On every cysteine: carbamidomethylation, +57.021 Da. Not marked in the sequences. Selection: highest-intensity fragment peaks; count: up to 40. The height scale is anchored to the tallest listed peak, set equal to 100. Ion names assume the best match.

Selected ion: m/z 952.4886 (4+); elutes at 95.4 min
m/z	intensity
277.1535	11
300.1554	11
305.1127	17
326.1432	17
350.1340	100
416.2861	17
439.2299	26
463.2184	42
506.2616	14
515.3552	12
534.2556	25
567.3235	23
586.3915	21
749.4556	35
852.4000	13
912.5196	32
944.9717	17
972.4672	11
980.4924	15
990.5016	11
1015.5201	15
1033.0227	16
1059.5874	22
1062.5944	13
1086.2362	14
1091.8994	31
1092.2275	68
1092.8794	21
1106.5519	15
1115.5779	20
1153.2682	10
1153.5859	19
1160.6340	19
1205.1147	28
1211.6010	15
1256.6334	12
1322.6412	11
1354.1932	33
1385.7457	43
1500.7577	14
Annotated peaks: YL internal (277.15); VAE internal (300.16); PNN internal (326.14); b3 (350.13); y4 (416.29); PNNL internal (439.23); b4 (463.22); a5 (506.26); y5 (515.36); b5 (534.26); PNNLK internal (567.32); y6 (586.39); y7 (749.46); y8 (912.52); b17-17^2 (944.97); y18^2 (1033.02); y9 (1059.59); y29^3 (1091.90); y29^3+i (1092.23); y19^2 (1106.55); y30^3 (1115.58); y31^3 (1153.27); y10 (1160.63); b22^2 (1211.60); y24^2 (1354.19); y12 (1385.75)
Leading candidate: DAYLAPNNLKPVVAEFYGSKEDPQTFYYAVAVVK
ID confidence: 90%
PTMs: none; Monoisotopic mass: 3805.9243 Da; Precursor mass error: +0.3 ppm; Backbone bonds with an ion: 14 of 33; Organism: Homo sapiens; Neutral mass: 3805.925 Da; Order taken from the database: D1-Y3, P6-K10, P11-E15, Y17-D22, P23-Q24, A31-K34

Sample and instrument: The sample was obtained from Homo sapiens. The sample: material: lung tissue; clinical group: lung adenocarcinoma tumor; method: nanoLC-MS/MS, Q Exactive Plus, data-dependent, label-free. Spectra were acquired by HCD fragmentation.